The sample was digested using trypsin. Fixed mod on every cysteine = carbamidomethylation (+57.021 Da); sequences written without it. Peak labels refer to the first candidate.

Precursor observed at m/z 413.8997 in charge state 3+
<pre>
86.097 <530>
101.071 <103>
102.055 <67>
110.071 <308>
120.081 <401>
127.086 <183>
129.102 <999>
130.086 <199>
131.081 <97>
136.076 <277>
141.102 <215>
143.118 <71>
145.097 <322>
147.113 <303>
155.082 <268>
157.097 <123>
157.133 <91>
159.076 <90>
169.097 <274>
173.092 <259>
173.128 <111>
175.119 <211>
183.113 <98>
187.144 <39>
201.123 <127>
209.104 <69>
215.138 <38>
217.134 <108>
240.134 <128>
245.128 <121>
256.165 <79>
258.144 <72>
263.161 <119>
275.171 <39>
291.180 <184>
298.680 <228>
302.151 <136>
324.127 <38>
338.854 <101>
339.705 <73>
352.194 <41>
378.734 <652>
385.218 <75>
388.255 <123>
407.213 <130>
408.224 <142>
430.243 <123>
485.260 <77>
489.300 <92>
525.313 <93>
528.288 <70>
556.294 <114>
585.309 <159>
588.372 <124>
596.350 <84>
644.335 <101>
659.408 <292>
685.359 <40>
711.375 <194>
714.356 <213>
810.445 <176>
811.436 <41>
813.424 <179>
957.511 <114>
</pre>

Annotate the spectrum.
  147.11 y1
  275.17 y2
  388.26 y3
  525.31 y4
  263.16 y4²⁺
  596.35 y5
  298.68 y5²⁺
  711.38 y6
  810.45 y7
  957.51 y8
  352.19 y9³⁺
  556.29 y10²⁺
  430.24 b4
  644.34 b6
  129.10 y1-H2O
  130.09 y1-NH3
  258.14 y2-NH3
  169.10 b2-NH3
  408.22 parent-NH3³⁺
  302.15 int. GPF
  324.13 int. DAH
  86.10 L/I immonium
  101.07 Q immonium
  110.07 H immonium
  120.08 F immonium

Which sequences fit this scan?
KGPFVDAHLQK 99%